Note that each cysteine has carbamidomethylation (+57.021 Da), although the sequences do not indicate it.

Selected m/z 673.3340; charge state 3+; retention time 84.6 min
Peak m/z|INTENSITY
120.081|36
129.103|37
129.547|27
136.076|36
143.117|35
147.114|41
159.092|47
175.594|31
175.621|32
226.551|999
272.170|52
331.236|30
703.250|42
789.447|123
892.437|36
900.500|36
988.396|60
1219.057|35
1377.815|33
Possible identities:
* EHGDTYLDGIQPVFDALK - 60%
* anything else - 40%
Marked peaks: 120.081 Imm-F, 129.103 y1-18, 136.076 Imm-Y, 147.114 y1, 331.236 y3, 789.447 y7, 900.500 y8-17, 988.396 b9

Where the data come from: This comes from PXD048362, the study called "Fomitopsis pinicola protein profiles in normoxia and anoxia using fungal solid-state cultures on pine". The sample was taken from Fomitopsis pinicola. The peptides come from proteins digested with trypsin. Spectra from Orbitrap Exploris 480.